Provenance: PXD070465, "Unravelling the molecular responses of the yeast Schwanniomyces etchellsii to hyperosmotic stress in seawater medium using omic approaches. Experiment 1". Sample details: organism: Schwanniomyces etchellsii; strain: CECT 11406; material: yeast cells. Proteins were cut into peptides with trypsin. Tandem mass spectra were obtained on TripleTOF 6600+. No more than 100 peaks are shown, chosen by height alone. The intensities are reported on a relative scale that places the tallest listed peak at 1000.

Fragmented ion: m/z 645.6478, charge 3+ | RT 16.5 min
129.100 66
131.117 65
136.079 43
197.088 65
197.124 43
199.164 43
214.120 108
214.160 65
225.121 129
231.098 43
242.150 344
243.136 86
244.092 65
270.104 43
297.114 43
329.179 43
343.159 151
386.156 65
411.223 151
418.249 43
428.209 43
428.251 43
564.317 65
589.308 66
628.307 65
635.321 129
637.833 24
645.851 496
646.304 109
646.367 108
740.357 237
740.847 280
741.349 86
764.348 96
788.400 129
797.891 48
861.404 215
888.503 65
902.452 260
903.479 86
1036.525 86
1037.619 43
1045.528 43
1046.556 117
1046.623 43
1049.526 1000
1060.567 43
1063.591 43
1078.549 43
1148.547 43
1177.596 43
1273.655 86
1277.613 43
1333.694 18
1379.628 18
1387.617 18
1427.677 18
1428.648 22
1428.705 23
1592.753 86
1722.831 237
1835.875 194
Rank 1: VNELTTEVGEVSSGDRDK
P(correct): 90%
Modifications: none; Mass error: -0.7 ppm; Share of listed intensity explained: 18%; Bonds covered: 8 of 17; Neutral mass: 1933.922 Da; Residues whose order the peaks leave open: V8-V11, S12-D15, R16-K18
Annotated peaks: 740.357 -> y14^2; 861.404 -> y16^2; 1835.875 -> y17; 343.159 -> b3; 214.120 -> b2; 764.348 -> y7; 1592.753 -> y15; 418.249 -> y3; 1148.547 -> y11; 1277.613 -> y12